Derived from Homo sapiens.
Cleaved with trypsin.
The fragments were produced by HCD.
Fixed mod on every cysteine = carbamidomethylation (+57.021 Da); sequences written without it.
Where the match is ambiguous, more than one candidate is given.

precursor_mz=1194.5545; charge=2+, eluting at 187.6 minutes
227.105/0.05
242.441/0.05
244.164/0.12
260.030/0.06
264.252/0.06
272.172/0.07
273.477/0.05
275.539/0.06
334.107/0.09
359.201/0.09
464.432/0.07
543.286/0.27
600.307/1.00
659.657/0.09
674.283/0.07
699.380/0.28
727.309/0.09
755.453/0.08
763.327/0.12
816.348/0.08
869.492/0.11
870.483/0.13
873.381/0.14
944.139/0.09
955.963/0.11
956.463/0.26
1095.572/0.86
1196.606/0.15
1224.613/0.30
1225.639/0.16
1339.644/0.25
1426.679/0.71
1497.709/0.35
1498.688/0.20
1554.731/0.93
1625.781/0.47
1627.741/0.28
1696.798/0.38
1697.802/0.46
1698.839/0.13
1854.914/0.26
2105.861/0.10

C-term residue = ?
Arginine (R)

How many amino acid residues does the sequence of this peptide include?
A total of 25 residues.

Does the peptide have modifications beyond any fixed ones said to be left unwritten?
No, there is none to report.

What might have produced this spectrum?
SMDSLSAAAGASDEPEGLVGPSSPR
ID confidence: 0.99

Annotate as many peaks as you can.
m/z 272.172: y2
m/z 334.107: b3
m/z 359.201: y3
m/z 543.286: y5
m/z 600.307: y6
m/z 674.283: b7-H2O
m/z 699.380: y7
m/z 763.327: b8
m/z 816.348: b9-H2O
m/z 869.492: y9
m/z 873.381: b10-H2O
m/z 1095.572: y11
m/z 1224.613: y12
m/z 1339.644: y13
m/z 1426.679: y14
m/z 1497.709: y15
m/z 1554.731: y16
m/z 1625.781: y17
m/z 1696.798: y18
m/z 1697.802: y18 M+1
m/z 1854.914: y20

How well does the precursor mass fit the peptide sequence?
Calculation gives m/z 1194.5528, hence an error of +1.4 ppm.

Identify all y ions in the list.
y2, y3, y5, y6, y7, y9, y11, y12, y13, y14, y15, y16, y17, y18 and y20.

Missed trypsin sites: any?
No site was missed.